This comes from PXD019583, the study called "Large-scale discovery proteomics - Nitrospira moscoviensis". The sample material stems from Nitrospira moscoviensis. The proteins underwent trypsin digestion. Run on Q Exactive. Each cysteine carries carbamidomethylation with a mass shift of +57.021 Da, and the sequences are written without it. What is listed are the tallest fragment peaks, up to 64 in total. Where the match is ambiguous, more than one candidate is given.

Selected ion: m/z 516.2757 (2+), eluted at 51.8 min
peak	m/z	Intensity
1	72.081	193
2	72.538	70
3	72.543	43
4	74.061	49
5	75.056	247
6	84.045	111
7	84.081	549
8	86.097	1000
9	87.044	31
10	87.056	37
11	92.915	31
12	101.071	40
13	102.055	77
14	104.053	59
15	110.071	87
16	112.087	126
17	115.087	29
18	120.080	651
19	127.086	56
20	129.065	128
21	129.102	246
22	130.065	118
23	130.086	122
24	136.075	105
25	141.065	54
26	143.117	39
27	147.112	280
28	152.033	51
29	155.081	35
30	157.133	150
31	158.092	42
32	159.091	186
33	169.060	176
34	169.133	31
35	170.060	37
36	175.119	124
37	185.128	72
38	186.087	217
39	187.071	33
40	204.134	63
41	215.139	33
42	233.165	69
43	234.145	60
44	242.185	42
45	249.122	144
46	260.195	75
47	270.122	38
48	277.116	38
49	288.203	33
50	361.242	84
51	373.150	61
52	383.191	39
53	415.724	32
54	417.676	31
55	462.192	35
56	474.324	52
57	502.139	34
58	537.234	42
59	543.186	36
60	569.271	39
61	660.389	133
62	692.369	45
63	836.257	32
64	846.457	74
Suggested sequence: GQWGEITLK
Match probability: 99%
Could also be: none in contention
Calculated mass: 1030.5447 Da
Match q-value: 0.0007
Source protein: Putative DNA recombination protein RmuC (NITMOv2_0415, A0A0K2G795)
Taxon: Nitrospira moscoviensis
Observed mass: 1030.537 Da
Residues the ladder does not order: G1-Q2, G4-E5
Peaks accounted for:
ion	m/z
T immonium	74.061
E-H2O immonium	84.045
K-NH3 immonium	84.081
L/I immonium	86.097
Q immonium	101.071
E immonium	102.055
y1-H2O	129.102
y1-NH3	130.086
y1	147.112
a2	158.092
W immonium	159.091
b2-NH3	169.060
b2	186.087
y2-H2O	242.185
y2	260.195
y3	361.242
internal WGE	373.150
y4	474.324
y6	660.389
y7	846.457